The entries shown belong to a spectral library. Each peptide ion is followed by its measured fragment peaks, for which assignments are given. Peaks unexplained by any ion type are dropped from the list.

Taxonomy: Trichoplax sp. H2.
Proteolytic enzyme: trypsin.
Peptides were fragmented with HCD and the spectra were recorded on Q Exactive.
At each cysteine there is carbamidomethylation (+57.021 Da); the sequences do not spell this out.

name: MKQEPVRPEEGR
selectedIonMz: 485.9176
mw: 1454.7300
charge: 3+
peak_list:
  - productMz: 104.053
    i: 23
    annotation: "M immonium"
  - productMz: 112.087
    i: 2
    annotation: "R-NH3 immonium"
  - productMz: 158.092
    i: 3
    annotation: "y1-NH3"
  - productMz: 175.119
    i: 9
    annotation: "y1"
  - productMz: 230.113
    i: 3
    annotation: "int QE-CO"
  - productMz: 232.140
    i: 33
    annotation: "y2"
  - productMz: 240.098
    i: 3
    annotation: "int QE-H2O"
  - productMz: 243.115
    i: 5
    annotation: "b2-NH3"
  - productMz: 258.108
    i: 3
    annotation: "int QE"
  - productMz: 260.143
    i: 13
    annotation: "b2"
  - productMz: 361.180
    i: 7
    annotation: "y3"
  - productMz: 388.200
    i: 7
    annotation: "b3"
  - productMz: 442.236
    i: 15
    annotation: "y11^3+"
  - productMz: 461.737
    i: 7
    annotation: "y8-NH3^2+"
  - productMz: 470.253
    i: 56
    annotation: "y8^2+"
  - productMz: 480.242
    i: 4
    annotation: "p-NH3^3+"
  - productMz: 525.767
    i: 6
    annotation: "y9-H2O^2+"
  - productMz: 534.775
    i: 33
    annotation: "y9^2+"
  - productMz: 587.280
    i: 8
    annotation: "y5"
  - productMz: 589.797
    i: 15
    annotation: "y10-H2O^2+"
  - productMz: 590.292
    i: 33
    annotation: "y10-NH3^2+"
  - productMz: 598.804
    i: 100
    annotation: "y10^2+"
  - productMz: 604.290
    i: 2
    annotation: "b10-NH3^2+"
  - productMz: 662.851
    i: 28
    annotation: "y11^2+"
  - productMz: 922.469
    i: 3
    annotation: "y8-NH3"
Confidence: 0.99